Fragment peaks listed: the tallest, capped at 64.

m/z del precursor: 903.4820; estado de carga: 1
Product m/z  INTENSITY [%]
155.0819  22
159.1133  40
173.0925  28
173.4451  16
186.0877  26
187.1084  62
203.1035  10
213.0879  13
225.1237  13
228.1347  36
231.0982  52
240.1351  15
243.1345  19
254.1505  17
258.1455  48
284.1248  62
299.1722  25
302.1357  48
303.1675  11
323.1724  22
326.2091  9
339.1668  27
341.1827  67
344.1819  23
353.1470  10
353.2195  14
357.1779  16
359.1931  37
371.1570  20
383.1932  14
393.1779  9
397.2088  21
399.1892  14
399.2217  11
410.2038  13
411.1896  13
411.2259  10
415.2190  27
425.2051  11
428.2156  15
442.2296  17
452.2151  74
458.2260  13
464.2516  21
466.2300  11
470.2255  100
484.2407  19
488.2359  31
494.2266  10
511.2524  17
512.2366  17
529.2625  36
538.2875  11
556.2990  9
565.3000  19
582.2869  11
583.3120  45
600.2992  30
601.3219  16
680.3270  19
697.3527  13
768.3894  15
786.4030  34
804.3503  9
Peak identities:
y3+	303.1675
b2+	187.1084
b3+	258.1455
b4+	359.1931
b5+	488.2359
b6+	601.3219
b8+	786.4030
y4-NH3+	399.2217
b4-H2O+	341.1827
b5-H2O+	470.2255
b6-H2O+	583.3120
b7-H2O+	697.3527
b8-H2O+	768.3894
a2+	159.1133
int(ATE-H2O)	284.1248
int(LNA)	299.1722
int(ATE)	302.1357
int(ELN-H2O)	339.1668
int(TEL)	344.1819
int(ELN)	357.1779
int(ATEL)	415.2190
int(ELNA)	428.2156
int(TELN)	458.2260
Best match: SVATELNAV
Confidence: almost certain, 99%
Modified residues: none
Calculated mass: 902.4709 Da
Precursor error: +4.2 ppm
Share of listed intensity explained: 50%
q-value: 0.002
Source protein: Alsin (ALS2, Q96Q42)
Species: Homo sapiens
Neutral mass: 902.475 Da
Stretches of unproven order: S1-V2, N7-A8

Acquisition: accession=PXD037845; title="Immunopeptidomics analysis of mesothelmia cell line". Origin (species): Homo sapiens. The peptides went into the measurement without being digested by a protease. Measured on Orbitrap Fusion.